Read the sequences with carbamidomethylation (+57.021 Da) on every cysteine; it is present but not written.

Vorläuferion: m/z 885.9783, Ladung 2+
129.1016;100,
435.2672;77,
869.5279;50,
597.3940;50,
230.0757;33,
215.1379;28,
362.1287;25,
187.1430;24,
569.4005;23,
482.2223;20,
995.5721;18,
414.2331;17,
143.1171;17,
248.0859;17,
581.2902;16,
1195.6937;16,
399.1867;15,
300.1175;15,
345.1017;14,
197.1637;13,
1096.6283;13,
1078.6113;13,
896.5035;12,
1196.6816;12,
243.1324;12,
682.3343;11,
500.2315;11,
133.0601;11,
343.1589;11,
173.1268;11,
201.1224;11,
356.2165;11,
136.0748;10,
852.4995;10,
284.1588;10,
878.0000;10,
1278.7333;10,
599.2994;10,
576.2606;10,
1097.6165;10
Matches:
* KLLEIPSDVTVTLNDN: 99%
Calculated mass: 1769.9411 Da; Precursor error: +0.5 ppm; Intensity explained: 42%; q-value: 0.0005; Source protein: Large ribosomal subunit protein uL6 (rplF, P46898); Measured neutral mass: 1769.942 Da; Specificity: one end was not made by the enzyme
Fragment annotation:
- 133.0601: y1
- 230.0757: y2-H2O
- 248.0859: y2
- 300.1175: internal-PSD
- 343.1589: internal-LND
- 345.1017: y3-NH3
- 356.2165: internal-LLE
- 362.1287: y3
- 399.1867: internal-PSDV
- 500.2315: internal-PSDVT
- 569.4005: a5
- 576.2606: y5
- 597.3940: b5
- 599.2994: internal-PSDVTV
- 896.5035: b8
- 995.5721: b9
- 1078.6113: b10-H2O
- 1096.6283: b10
- 1195.6937: b11
- 1278.7333: b12-H2O

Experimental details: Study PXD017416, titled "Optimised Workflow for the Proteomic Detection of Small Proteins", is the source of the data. organism=Bacillus subtilis subsp. subtilis str. 168. The sample: strain: 168 trp+; material: cells (intracellular proteins); extract: Lys-C digest; method: Q Exactive, HCD. The technique used to fragment the peptides was HCD.